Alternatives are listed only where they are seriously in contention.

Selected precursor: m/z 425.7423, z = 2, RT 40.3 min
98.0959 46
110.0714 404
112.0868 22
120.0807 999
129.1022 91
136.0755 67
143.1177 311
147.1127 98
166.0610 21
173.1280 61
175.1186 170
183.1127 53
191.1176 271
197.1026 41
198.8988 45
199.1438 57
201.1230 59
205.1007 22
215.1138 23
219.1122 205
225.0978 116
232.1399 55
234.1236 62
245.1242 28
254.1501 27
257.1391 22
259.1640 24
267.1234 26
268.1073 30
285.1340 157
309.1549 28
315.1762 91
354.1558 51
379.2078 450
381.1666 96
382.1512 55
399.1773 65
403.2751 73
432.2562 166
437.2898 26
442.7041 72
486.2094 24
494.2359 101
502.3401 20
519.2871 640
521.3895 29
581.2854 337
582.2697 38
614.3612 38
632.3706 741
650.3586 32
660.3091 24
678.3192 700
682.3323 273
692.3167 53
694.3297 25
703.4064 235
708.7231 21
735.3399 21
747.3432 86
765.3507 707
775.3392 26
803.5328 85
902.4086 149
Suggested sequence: FALSAVSR - 99%
Mods: none
Calculated mass: 849.4709 Da
Error: -0.9 ppm
Intensity explained: 38%
Cleavages seen: 5 of 7
Assigned peaks: 112.09: Imm-R-NH3; 120.08: Imm-F; 175.12: y1+; 191.12: a2+; 219.11: b2+; 245.12: y2-NH3+; 432.26: y4+; 519.29: y5+; 614.36: y6-H2O+; 632.37: y6+; 703.41: y7+
Probable second peptide in the scan: INFHSPSDFGR/3 at m/z 426.21, with 232.14: y2+; 379.21: y3+; 494.24: y4+; 678.32: y6+; 765.35: y7+; 902.41: y8+

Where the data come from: This one is from Schistosoma mansoni. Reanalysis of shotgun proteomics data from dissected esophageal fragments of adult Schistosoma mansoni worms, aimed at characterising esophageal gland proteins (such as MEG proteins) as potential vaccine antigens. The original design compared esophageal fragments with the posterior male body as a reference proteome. Sample details: material: esophageal fragment of adult worm; time: adult, 45 days after mouse infection. For digestion, trypsin was used. The instrument used was Q Exactive HF.